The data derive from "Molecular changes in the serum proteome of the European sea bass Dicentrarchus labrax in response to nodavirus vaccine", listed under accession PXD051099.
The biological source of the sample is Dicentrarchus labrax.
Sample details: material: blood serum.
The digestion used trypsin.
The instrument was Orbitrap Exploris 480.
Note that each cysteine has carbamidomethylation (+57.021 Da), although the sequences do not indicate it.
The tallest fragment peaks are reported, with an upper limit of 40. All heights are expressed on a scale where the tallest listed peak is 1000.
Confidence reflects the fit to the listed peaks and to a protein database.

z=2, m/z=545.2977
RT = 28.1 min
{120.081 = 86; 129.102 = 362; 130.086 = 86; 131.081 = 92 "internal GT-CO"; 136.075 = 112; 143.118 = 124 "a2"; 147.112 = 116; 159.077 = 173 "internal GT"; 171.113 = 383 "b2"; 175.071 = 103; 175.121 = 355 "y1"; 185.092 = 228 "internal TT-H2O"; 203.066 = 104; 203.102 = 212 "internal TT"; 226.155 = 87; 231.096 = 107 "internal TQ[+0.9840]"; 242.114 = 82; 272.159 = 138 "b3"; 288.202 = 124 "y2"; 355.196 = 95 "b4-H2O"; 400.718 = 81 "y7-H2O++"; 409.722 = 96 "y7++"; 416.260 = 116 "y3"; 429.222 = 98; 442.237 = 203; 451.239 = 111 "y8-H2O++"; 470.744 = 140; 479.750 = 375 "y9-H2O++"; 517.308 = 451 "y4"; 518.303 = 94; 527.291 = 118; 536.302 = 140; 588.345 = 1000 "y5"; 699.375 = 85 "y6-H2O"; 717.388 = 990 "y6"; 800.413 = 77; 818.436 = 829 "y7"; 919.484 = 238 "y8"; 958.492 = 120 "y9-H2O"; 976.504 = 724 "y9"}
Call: LGTTQ[+0.9840]ATQLR
Probability: 99%
Lower-ranked matches: n/a
Chemical formula: C45H80N14O17; Calculated monoisotopic mass: 1088.5826 Da; Precursor error: -1.6 ppm; Share of listed intensity explained: 78%; Backbone bonds with an ion: 9 of 9; Organism: Dicentrarchus labrax; Observed mass: 1088.581 Da